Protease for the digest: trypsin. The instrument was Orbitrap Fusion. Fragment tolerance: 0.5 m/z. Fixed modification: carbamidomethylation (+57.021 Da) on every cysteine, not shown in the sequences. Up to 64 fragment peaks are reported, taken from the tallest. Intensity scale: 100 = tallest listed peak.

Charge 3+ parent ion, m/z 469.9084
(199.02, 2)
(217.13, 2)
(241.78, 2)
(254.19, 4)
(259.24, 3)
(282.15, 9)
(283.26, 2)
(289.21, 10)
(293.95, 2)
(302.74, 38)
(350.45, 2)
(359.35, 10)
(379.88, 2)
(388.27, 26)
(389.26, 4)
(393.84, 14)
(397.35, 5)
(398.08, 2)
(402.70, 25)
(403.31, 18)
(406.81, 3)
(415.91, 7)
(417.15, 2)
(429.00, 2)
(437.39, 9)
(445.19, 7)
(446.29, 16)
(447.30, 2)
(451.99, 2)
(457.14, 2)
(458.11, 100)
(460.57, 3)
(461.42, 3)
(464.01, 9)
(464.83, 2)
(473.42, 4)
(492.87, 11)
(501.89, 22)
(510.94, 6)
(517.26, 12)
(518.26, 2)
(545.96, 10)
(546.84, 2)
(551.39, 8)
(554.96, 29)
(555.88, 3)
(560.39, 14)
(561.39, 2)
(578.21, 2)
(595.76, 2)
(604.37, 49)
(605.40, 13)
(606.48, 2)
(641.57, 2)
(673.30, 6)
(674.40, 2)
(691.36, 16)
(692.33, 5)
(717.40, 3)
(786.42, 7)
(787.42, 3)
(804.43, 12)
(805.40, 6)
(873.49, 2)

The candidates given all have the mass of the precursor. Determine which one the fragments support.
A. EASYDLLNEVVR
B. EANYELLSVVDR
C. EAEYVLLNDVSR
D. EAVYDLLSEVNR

D: EAVYDLLSEVNR. Count the b and y ions that match: 3 for A, 3 for B, 3 for C and 14 for D.

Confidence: 0.99
Ion assignments:
289.21	y(2)
388.27	y(3)
517.26	y(4)
259.24	y(4)++
604.37	y(5)
302.74	y(5)++
717.40	y(6)
359.35	y(6)++
415.91	y(7)++
473.42	y(8)++
554.96	y(9)++
578.21	b(5)
691.36	b(6)
804.43	b(7)
402.70	b(7)++
446.29	b(8)++
510.94	b(9)++
560.39	b(10)++
406.81	y(7)-H2O++
545.96	y(9)-H2O++
282.15	b(3)-H2O
445.19	b(4)-H2O
673.30	b(6)-H2O
786.42	b(7)-H2O
393.84	b(7)-H2O++
437.39	b(8)-H2O++
501.89	b(9)-H2O++
551.39	b(10)-H2O++
464.01	precursor-H2O+++
389.26	y(3) 13C
518.26	y(4) 13C
605.40	y(5) 13C
674.40	b(6)-H2O 13C
692.33	b(6) 13C
787.42	b(7)-H2O 13C
805.40	b(7) 13C